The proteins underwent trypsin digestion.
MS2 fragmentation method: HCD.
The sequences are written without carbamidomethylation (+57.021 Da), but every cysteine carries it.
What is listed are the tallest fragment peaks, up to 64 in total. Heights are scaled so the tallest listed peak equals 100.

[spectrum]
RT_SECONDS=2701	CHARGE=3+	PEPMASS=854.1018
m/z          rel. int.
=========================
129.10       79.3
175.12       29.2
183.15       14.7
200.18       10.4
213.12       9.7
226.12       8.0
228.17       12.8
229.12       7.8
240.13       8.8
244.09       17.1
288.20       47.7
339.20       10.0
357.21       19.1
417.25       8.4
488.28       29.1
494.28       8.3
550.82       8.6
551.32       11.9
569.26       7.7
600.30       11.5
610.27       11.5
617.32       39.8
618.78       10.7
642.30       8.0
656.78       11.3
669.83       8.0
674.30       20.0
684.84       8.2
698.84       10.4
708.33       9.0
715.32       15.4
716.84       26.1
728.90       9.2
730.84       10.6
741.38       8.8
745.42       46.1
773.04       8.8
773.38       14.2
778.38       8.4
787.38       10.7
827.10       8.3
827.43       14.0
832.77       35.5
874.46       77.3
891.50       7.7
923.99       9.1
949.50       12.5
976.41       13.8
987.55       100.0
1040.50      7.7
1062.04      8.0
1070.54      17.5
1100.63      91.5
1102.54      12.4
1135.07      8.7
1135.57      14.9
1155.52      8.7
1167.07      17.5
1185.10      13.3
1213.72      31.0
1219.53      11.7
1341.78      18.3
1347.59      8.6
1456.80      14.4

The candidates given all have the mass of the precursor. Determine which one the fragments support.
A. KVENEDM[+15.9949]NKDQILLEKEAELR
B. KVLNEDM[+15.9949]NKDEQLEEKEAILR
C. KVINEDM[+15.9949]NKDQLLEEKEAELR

It's A: KVENEDM[+15.9949]NKDQILLEKEAELR. Matches (b and y ions) = 28 for A, 10 for B and 9 for C.

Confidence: secure, 99%
Identified fragments:
175.12	y1
288.20	y2
417.25	y3
488.28	y4
617.32	y5
745.42	y6
874.46	y7
987.55	y8
494.28	y8++
1100.63	y9
550.82	y9++
1213.72	y10
1341.78	y11
1456.80	y12
728.90	y12++
1102.54	y18++
1167.07	y19++
228.17	b2
357.21	b3
600.30	b5
715.32	b6
976.41	b8
1219.53	b10
610.27	b10++
1347.59	b11
674.30	b11++
730.84	b12++
787.38	b13++
1070.54	y18-CH4SO++
1135.07	y19-CH4SO++
339.20	b3-H2O
1040.50	b9-CH4SO
1155.52	b10-CH4SO
778.38	b13-H2O++
200.18	a2
832.77	precursor-CH4SO+++
229.12	int. VE
244.09	int. EN
1135.57	y19-CH4SO++ isotope